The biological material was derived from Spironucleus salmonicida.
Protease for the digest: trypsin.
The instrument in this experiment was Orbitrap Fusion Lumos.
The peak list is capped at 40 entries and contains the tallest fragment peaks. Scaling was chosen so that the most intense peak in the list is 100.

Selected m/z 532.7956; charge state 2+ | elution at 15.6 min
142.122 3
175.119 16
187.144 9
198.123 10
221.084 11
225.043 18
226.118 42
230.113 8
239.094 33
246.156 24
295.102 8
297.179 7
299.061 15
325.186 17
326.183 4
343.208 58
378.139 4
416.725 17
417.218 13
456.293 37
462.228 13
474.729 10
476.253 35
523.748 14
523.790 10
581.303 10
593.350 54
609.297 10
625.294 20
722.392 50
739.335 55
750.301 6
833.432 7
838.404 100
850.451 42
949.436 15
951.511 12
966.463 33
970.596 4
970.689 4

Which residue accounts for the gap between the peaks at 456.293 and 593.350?
The gap equals 137.057 and corresponds to histidine (H), which has a residue mass of 137.059.

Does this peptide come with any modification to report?
No, none to report.

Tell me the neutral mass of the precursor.
Take the m/z, subtract 1.00728, multiply what remains by 2, and you get 1063.577 Da.

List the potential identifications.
{"LTQEHLPAR": 0.99}

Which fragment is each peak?
y1 at 175.12, a2 at 187.14, internal TQ at 230.11, y2 at 246.16, y5²⁺ at 297.18, b3-H2O at 325.19, y3-NH3 at 326.18, y3 at 343.21, y7-H2O²⁺ at 416.73, y7-NH3²⁺ at 417.22, y4 at 456.29, y8²⁺ at 476.25, parent-H2O²⁺ at 523.79, a5 at 581.30, y5 at 593.35, b5 at 609.30, y7-NH3 at 833.43, y7 at 850.45

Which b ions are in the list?
b5.

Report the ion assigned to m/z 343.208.
Ion y3 is the peak at m/z 343.208: the last 3 residues (PAR), charge 1+.

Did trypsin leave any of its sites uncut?
Missed sites: 0.